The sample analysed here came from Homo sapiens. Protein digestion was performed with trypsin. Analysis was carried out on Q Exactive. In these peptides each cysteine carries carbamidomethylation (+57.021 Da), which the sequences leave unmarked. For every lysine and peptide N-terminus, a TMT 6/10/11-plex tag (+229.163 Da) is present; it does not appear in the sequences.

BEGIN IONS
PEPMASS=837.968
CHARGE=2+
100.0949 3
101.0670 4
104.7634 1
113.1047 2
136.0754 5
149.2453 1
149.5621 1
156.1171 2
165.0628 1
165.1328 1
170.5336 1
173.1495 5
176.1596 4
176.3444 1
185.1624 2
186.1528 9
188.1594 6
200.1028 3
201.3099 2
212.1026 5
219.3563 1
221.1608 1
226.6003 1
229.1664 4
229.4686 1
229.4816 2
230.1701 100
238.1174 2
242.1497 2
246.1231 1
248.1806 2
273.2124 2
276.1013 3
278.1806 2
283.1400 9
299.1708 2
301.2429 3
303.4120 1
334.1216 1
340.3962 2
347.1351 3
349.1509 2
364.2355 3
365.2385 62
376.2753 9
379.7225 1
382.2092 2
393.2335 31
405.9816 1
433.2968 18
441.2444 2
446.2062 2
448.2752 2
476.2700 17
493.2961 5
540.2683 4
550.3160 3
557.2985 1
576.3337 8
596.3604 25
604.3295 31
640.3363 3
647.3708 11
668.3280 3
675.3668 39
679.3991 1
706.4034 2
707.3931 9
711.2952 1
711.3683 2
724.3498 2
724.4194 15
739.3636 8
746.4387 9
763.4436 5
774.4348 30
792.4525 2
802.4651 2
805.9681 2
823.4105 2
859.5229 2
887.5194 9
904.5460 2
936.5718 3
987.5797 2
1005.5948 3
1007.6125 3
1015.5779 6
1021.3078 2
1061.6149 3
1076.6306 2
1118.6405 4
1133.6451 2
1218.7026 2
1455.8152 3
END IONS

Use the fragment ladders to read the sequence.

The precursor, m/z 837.968 with charge state 2+, has neutral mass 1673.921 Da.

y series, reading in from the C-terminus, initial value water plus a proton (19.018):
y1 376.2753: +357.2575 = K(+229.16)
y2 433.2968: +57.0215 = G
y3 596.3604: +163.0636 = Y
y4 724.4194: +128.0590 = Q
y6 936.5718: +212.1524 = a gap consistent with L/I + V
y7 1007.6125: +71.0407 = A
The gap from the last y ion to the whole peptide (MH+) is 667.32, which corresponds to a gap, left open

b ladder from the N-terminus, baseline proton = 1.007:
b1 393.2335: +392.2262 = Y with the terminal +229.16
b2 540.2683: +147.0348 = M(+15.99)
b3 668.3280: +128.0597 = Q
b4 739.3636: +71.0356 = A

Partial sequence: YM[Oxidation]QA[212.1524]QYGK.

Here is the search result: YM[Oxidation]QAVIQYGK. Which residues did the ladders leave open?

Gap 212.1524 -> VI (212.152)
Its calculated mass is 1673.922 Da, and the precursor gives 1673.921.

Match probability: 0.99
Identified fragments: y1 = 376.2753 | y2 = 433.2968 | y3 = 596.3604 | y4 = 724.4194 | y6 = 936.5718 | y7 = 1007.6125 | b1 = 393.2335 | b2 = 540.2683 | b3 = 668.3280 | b4 = 739.3636 | y4-H2O = 706.4034 | y4-NH3 = 707.3931 | y8-NH3 = 1118.6405 | y9-CH4SO = 1218.7026 | b2-CH4SO = 476.2700 | b3-CH4SO = 604.3295 | b4-CH4SO = 675.3668 | b5-CH4SO = 774.4348 | b6-CH4SO = 887.5194 | b7-CH4SO = 1015.5779 | a1 = 365.2385 | a3 = 640.3363 | a4 = 711.3683 | parent-CH4SO^2 = 805.9681 | internal QAV = 299.1708 | internal QYG = 349.1509 | internal M[Oxidation]QAV = 446.2062 | Y immonium = 136.0754 | whole tag = 230.1701